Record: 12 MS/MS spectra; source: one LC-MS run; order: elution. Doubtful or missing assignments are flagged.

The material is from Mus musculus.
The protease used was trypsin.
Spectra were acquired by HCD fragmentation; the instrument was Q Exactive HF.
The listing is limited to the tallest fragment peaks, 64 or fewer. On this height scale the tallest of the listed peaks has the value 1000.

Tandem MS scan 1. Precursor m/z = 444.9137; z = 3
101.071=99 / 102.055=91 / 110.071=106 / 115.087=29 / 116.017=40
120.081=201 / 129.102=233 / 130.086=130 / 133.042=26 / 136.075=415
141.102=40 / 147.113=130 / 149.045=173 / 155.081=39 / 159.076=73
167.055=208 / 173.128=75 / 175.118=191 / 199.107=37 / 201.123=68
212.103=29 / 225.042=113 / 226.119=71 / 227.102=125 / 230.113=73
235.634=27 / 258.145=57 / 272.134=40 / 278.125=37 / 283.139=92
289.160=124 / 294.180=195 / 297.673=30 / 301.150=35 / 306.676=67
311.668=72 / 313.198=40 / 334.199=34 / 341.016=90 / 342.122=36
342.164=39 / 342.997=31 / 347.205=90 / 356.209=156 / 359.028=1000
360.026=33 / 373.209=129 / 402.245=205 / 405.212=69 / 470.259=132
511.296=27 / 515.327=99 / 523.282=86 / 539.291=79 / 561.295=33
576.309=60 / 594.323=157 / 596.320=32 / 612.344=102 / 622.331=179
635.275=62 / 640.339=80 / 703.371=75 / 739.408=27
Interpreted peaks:
101.07 → immonium Q
102.06 → immonium E
120.08 → immonium F
129.10 → a1+
130.09 → y1-NH3+
147.11 → y1+
283.14 → int. ATQ-H2O
294.18 → y2+
301.15 → int. ATQ
311.67 → b5-H2O++
313.20 → b2+
373.21 → int. TVAT
405.21 → y3-NH3+
511.30 → a4+
523.28 → y4+
539.29 → b4+
576.31 → y5-H2O+
594.32 → y5+
612.34 → a5+
622.33 → b5-H2O+
640.34 → b5+
739.41 → b6+
Call: K(fo)RPETVATQFK
Est. probability: 0.55
Alternatives: (fo)-KRPETVATQFK (prob. 0.25); none of these (prob. 0.20)
Localization is not certain.

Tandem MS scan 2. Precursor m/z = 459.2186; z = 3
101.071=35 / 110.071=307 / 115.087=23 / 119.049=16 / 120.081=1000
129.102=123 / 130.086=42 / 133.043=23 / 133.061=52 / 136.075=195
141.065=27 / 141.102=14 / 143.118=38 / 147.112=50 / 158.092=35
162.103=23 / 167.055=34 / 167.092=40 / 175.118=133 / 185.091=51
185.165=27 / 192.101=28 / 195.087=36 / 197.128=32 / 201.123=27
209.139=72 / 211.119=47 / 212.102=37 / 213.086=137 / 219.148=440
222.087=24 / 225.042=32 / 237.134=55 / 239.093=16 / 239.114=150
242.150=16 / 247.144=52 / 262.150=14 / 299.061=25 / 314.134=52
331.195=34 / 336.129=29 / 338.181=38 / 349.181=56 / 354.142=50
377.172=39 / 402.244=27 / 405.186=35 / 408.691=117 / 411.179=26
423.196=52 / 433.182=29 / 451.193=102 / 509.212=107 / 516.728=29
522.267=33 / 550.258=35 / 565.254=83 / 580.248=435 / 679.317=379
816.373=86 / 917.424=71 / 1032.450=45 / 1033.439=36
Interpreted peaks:
110.07 → immonium H
120.08 → immonium F
133.04 → immonium C(cam)
158.09 → y1-NH3+
175.12 → y1+
185.09 → int. PD-CO
209.14 → int. HV-CO
211.12 → int. TH-CO
213.09 → int. PD
219.15 → a2+
237.13 → int. HV
239.11 → int. TH
247.14 → b2+
262.15 → y2+
314.13 → int. PDT
336.13 → int. DTH-H2O
338.18 → int. THV
349.18 → y3+
354.14 → int. DTH
377.17 → y10+++
408.69 → y7++
451.19 → int. PDTH
509.21 → y4+
516.73 → y9++
550.26 → int. PDTHV
565.25 → y10++
580.25 → y5+
679.32 → y6+
816.37 → y7+
917.42 → y8+
1032.45 → y9+
Call: VFPDTHVAC(cam)SSR
Est. probability: 0.99
Alternatives: none found
Matched intensity: 77%
Bonds covered: 10 of 11

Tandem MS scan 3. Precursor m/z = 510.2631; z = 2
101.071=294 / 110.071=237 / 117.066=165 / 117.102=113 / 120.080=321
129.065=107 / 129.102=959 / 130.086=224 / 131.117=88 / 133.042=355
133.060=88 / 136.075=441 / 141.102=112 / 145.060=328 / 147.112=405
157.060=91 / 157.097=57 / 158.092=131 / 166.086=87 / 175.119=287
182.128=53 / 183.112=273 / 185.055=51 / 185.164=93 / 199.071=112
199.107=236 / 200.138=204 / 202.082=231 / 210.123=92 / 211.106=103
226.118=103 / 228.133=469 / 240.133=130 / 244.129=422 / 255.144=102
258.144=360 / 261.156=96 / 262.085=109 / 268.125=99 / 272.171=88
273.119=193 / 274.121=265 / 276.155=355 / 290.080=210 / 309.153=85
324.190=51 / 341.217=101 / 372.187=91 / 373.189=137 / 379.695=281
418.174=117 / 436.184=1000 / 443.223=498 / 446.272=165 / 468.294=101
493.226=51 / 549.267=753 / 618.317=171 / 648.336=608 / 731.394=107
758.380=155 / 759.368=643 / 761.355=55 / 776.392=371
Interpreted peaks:
101.07 → immonium Q
117.07 → a2+
129.10 → y1-H2O+
130.09 → y1-NH3+
133.04 → immonium C(cam)
145.06 → b2+
147.11 → y1+
157.10 → int. GV
200.14 → int. VQ-CO
226.12 → b3-H2O+
228.13 → int. VQ
244.13 → b3+
258.14 → y2-H2O+
262.09 → int. C(cam)E-CO
274.12 → int. LC(cam)
276.16 → y2+
290.08 → int. C(cam)E
341.22 → int. QVL
372.19 → b4+
373.19 → int. VLC(cam)
379.70 → y6-H2O++
418.17 → y3-H2O+
436.18 → y3+
549.27 → y4+
648.34 → y5+
758.38 → y6-H2O+
759.37 → y6-NH3+
776.39 → y6+
Call: SGVQVLC(cam)EK
Est. probability: 0.99
Alternatives: none found
Matched intensity: 64%
Bonds covered: 7 of 8

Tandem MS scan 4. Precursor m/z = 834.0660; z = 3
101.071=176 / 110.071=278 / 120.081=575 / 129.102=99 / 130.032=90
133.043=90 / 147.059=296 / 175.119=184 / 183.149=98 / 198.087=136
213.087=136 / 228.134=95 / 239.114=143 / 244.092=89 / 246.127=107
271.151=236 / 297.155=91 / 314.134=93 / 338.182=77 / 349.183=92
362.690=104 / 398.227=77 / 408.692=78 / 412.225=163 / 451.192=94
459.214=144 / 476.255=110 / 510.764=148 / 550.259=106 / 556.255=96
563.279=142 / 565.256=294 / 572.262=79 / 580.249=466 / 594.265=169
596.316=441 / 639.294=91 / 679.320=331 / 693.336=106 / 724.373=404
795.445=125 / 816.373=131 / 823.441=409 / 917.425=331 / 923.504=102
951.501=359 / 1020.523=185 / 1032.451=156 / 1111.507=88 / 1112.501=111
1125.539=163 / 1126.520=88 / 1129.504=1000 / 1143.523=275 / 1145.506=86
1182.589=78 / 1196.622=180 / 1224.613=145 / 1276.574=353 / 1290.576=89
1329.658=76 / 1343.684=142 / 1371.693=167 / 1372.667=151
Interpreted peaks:
101.07 → immonium Q
110.07 → immonium H
120.08 → immonium F
133.04 → immonium C(cam)
175.12 → y1+
213.09 → int. PD
228.13 → int. QV
239.11 → int. TH
244.09 → int. DQ
271.15 → b3+
314.13 → int. PDT
338.18 → int. THV
349.18 → y3+
362.69 → b7++
408.69 → y7++
412.23 → b8++
451.19 → int. PDTH
459.21 → y8++
476.26 → b9++
550.26 → int. PDTHV
556.26 → y10-H2O++
563.28 → b10++
565.26 → y10++
580.25 → y5+
596.32 → b6+
679.32 → y6+
724.37 → b7+
795.45 → a8+
816.37 → y7+
823.44 → b8+
917.43 → y8+
923.50 → a9+
951.50 → b9+
1032.45 → y9+
1125.54 → b10+
1129.50 → y10+
1196.62 → a11+
1224.61 → b11+
1276.57 → y11+
1343.68 → a12+
1371.69 → b12+
Call: GGRPLDQVQC(pam)VFPDTHVAC(cam)SSR
Est. probability: 0.90
Alternatives: none found
Matched intensity: 76%
Bonds covered: 15 of 21

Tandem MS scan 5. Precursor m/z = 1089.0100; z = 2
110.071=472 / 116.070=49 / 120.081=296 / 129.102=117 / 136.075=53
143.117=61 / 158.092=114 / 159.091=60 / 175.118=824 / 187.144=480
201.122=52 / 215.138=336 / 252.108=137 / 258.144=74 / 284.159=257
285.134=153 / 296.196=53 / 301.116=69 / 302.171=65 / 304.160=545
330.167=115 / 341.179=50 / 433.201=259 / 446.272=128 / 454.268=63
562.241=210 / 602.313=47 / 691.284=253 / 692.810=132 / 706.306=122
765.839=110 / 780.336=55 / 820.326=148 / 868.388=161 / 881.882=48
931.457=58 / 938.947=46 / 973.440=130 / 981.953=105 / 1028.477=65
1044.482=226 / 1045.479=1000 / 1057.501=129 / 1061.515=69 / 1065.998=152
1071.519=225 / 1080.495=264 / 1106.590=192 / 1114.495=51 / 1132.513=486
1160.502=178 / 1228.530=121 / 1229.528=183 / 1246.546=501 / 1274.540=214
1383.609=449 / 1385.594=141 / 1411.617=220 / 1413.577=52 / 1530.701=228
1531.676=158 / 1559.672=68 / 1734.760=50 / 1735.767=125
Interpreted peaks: none
Call: unidentified

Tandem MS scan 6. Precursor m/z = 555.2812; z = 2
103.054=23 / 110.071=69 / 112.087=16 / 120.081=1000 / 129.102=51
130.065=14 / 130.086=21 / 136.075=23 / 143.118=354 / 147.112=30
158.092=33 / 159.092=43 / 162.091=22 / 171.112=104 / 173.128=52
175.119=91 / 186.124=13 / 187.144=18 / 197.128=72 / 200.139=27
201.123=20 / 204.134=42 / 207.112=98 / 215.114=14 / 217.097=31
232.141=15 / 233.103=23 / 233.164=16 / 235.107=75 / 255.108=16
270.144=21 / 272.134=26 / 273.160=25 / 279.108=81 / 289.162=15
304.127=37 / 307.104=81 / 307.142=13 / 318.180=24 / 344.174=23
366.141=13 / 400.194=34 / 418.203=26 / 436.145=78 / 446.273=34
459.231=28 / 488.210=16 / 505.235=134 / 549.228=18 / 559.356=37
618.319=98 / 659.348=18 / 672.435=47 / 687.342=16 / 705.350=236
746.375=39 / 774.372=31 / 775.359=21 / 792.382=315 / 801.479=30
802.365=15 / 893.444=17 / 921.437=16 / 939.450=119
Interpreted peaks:
112.09 → immonium R-NH3
120.08 → immonium F
143.12 → a2+
158.09 → y1-NH3+
171.11 → b2+
173.13 → int. SL-CO
175.12 → y1+
201.12 → int. SL
207.11 → int. FS-CO
217.10 → int. FS-H2O
235.11 → int. FS
272.13 → y2-NH3+
289.16 → y2+
318.18 → b3+
344.17 → y6-H2O++
400.19 → y3-H2O+
418.20 → y3+
488.21 → y4-NH3+
505.24 → y4+
618.32 → y5+
687.34 → y6-H2O+
705.35 → y6+
774.37 → y7-H2O+
775.36 → y7-NH3+
792.38 → y7+
921.44 → y8-H2O+
939.45 → y8+
Call: GLFSSLST(fo)NR
Est. probability: 0.85
Alternatives: none of these (prob. 0.15)
Matched intensity: 72%
Bonds covered: 8 of 9

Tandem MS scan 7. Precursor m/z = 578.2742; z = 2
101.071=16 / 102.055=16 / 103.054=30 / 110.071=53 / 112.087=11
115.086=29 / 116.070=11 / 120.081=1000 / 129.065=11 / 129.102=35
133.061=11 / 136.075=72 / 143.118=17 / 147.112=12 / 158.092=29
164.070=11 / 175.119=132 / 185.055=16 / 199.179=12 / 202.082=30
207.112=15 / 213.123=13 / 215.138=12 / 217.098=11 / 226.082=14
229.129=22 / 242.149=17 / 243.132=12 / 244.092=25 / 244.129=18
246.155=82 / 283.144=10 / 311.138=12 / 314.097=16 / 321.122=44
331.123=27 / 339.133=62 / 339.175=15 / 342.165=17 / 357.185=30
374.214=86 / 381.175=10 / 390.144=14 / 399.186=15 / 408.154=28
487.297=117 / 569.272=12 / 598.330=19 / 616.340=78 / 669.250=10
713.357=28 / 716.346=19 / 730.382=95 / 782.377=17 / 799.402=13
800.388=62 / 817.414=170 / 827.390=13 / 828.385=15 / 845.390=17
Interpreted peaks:
101.07 → immonium Q
102.06 → immonium E
112.09 → immonium R-NH3
120.08 → immonium F
136.08 → immonium Y
158.09 → y1-NH3+
164.07 → a1+
175.12 → y1+
202.08 → int. SN
215.14 → int. EL-CO
226.08 → int. NE-H2O
229.13 → y2-NH3+
242.15 → int. LQ
243.13 → int. EL
244.09 → int. NE
246.16 → y2+
311.14 → a2+
321.12 → b2-H2O+
331.12 → int. SNE
339.13 → b2+
357.19 → y3-NH3+
374.21 → y3+
408.15 → b3-H2O+
487.30 → y4+
569.27 → p-H2O++
598.33 → y5-H2O+
616.34 → y5+
669.25 → b5+
713.36 → y6-NH3+
730.38 → y6+
799.40 → y7-H2O+
800.39 → y7-NH3+
817.41 → y7+
Call: (fo)-YFSNELQAR
Est. probability: 0.80
Alternatives: none of these (prob. 0.20)

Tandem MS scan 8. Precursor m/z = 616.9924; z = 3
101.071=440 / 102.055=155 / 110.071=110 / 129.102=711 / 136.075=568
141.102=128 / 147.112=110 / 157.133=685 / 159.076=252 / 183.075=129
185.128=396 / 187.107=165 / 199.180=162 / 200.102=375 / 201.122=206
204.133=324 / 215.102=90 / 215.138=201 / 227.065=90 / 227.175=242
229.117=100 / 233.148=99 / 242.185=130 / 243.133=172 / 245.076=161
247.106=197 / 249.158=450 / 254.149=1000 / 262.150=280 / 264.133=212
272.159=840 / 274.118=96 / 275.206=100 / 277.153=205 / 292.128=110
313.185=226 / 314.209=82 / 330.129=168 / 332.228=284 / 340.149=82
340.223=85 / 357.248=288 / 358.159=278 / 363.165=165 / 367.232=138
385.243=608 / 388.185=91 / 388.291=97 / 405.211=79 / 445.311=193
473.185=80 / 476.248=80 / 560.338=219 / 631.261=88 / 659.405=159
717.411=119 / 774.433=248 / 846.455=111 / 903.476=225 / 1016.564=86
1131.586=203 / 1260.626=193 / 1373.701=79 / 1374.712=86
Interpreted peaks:
101.07 → immonium Q
102.06 → immonium E
129.10 → y1-H2O+
136.08 → immonium Y
147.11 → y1+
157.13 → a2+
185.13 → b2+
272.16 → y4-NH3++
313.19 → b3+
330.13 → int. DVD
332.23 → y2+
340.15 → int. LED-H2O
358.16 → int. LED
363.17 → int. AQY
405.21 → int. QYL
445.31 → y3+
473.19 → int. DLED
476.25 → b4+
560.34 → y4+
659.41 → y5+
774.43 → y6+
903.48 → y7+
1016.56 → y8+
1131.59 → y9+
1260.63 → y10+
1373.70 → y11+
1374.71 → y11+ isotope
Call: LAQYLEDLEDVDLK(cam)K
Est. probability: 0.50
Alternatives: LAQYLEDLEDVDLKK(cam) (prob. 0.15); LAQYLEDLEDVD(cam)LKK (prob. 0.10); none of these (prob. 0.25)
Localization is not certain.

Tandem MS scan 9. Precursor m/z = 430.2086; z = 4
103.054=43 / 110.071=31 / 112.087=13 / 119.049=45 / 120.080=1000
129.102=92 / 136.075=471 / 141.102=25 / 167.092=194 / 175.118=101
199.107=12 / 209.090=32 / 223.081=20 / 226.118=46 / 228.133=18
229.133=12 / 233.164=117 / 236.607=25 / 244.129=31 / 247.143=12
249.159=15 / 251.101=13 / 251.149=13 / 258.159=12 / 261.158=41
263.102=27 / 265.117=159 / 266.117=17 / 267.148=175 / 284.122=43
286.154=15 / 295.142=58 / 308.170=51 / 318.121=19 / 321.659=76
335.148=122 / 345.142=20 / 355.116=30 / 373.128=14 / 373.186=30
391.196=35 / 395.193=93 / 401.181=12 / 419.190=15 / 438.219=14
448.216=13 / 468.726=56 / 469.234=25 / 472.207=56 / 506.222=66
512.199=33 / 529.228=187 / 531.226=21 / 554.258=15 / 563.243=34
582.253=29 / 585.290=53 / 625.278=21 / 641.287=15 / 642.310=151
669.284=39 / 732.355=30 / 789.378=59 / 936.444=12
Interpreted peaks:
110.07 → immonium H
112.09 → immonium R-NH3
120.08 → immonium F
136.08 → immonium Y
175.12 → y1+
226.12 → b2-H2O+
233.16 → int. LF-CO
244.13 → b2+
261.16 → int. LF
263.10 → int. FD
265.12 → y3++
267.15 → int. FF-CO
295.14 → int. FF
308.17 → int. IH(cam)
318.12 → y2-NH3+
321.66 → y4++
335.15 → y2+
355.12 → int. H(cam)C(cam)
373.19 → b3-H2O+
391.20 → b3+
395.19 → y5++
468.73 → y6++
506.22 → b4+
512.20 → y3-NH3+
529.23 → y3+
554.26 → int. KFDY
625.28 → y4-NH3+
641.29 → a5+
642.31 → y4+
669.28 → b5+
789.38 → y5+
936.44 → y6+
Call: DKFDYLFFIH(cam)C(cam)R
Est. probability: 0.75
Alternatives: none of these (prob. 0.25)

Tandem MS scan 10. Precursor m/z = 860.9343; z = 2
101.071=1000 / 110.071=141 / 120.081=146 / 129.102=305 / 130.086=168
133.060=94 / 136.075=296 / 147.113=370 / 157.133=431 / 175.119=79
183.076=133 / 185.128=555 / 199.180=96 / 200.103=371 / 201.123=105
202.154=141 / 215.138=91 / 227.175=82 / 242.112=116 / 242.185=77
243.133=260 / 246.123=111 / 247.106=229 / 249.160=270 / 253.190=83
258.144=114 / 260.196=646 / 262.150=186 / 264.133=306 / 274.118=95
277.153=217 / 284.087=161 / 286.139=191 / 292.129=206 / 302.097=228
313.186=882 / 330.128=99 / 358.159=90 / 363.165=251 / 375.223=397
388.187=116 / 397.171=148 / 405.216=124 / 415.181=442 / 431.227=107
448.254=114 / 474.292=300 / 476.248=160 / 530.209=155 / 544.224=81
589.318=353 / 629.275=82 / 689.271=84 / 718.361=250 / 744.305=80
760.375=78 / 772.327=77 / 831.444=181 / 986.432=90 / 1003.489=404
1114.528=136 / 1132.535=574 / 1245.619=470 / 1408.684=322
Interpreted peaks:
101.07 → immonium Q
129.10 → y1-H2O+
130.09 → y1-NH3+
136.08 → immonium Y
147.11 → y1+
157.13 → a2+
185.13 → b2+
200.10 → int. AQ
215.14 → int. LE-CO
242.19 → y2-H2O+
243.13 → int. LE
249.16 → int. YL-CO
258.14 → int. D(cam)L-CO
260.20 → y2+
264.13 → int. QY-CO
277.15 → int. YL
284.09 → int. ED(cam)-H2O
286.14 → int. D(cam)L
292.13 → int. QY
302.10 → int. ED(cam)
313.19 → b3+
330.13 → int. DVD
358.16 → int. LED
363.17 → int. AQY
375.22 → y3+
397.17 → int. LED(cam)-H2O
415.18 → int. LED(cam)
448.25 → a4+
474.29 → y4+
476.25 → b4+
530.21 → int. D(cam)LED
544.22 → int. ED(cam)LE
589.32 → y5+
718.36 → y6+
831.44 → y7+
1003.49 → y8+
1245.62 → y10+
1408.68 → y11+
Call: LAQYLED(cam)LEDVDLK
Est. probability: 0.75
Alternatives: none of these (prob. 0.25)

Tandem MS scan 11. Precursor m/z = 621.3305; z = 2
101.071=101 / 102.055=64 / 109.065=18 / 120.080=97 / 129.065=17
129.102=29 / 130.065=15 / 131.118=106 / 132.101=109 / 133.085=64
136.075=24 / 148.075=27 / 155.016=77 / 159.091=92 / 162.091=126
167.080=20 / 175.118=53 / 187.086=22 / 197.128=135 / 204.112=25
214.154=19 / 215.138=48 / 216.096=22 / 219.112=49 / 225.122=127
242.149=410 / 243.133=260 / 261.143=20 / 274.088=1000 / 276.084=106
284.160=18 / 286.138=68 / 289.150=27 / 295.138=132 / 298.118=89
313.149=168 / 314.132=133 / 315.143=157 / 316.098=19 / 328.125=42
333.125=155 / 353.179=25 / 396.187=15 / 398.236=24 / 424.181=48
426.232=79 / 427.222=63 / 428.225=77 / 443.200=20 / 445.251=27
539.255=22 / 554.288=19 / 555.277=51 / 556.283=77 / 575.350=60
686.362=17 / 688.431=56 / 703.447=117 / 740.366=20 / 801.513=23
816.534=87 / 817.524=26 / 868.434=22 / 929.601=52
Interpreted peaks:
101.07 → immonium Q
102.06 → immonium E
132.10 → y1+
159.09 → immonium W
214.15 → a2+
225.12 → b2-NH3+
242.15 → b2+
243.13 → y2-H2O+
261.14 → y2+
295.14 → int. QPS-H2O
313.15 → int. QPS
426.23 → int. PSQL
428.23 → b3+
443.20 → int. QWQ
539.26 → b4-NH3+
555.28 → int. PSQLE
556.28 → b4+
686.36 → y6+
740.37 → b6+
868.43 → b7+
Call: LQWQPSQLEL
Est. probability: 0.99
Alternatives: none found
Matched intensity: 36%
Bonds covered: 7 of 9

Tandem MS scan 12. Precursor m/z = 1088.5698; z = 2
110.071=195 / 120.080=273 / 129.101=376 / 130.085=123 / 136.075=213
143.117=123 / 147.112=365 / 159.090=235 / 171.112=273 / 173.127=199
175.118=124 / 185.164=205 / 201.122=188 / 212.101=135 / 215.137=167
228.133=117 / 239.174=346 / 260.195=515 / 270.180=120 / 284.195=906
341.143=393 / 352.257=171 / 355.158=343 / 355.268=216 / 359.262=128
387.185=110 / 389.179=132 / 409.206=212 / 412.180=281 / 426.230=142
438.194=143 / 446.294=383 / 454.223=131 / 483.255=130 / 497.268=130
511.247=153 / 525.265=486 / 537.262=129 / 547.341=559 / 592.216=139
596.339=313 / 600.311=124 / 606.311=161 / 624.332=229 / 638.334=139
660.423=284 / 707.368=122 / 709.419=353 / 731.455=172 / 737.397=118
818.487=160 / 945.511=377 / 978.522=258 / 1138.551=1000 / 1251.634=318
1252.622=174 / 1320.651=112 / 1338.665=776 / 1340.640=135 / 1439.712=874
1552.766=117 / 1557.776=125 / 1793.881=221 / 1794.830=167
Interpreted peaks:
129.10 → y1-H2O+
130.09 → y1-NH3+
143.12 → a2+
147.11 → y1+
171.11 → b2+
173.13 → int. SI-CO
201.12 → int. SI
215.14 → int. LT
260.20 → y2+
270.18 → int. GLV
284.20 → b3+
341.14 → int. VN(-nh3)SG
355.16 → int. N(-nh3)SGL
359.26 → y3+
446.29 → y4+
547.34 → y5+
596.34 → a7+
624.33 → b7+
660.42 → y6+
731.46 → y7+
818.49 → y8+
978.52 → y9+
1138.55 → y10+
1251.63 → y11+
1320.65 → y12-H2O+
1338.67 → y12+
1439.71 → y13+
Call: LGLVN(-nh3)SGLTSIC(cam)C(cam)SALTSVLK
Est. probability: 0.70
Alternatives: none of these (prob. 0.30)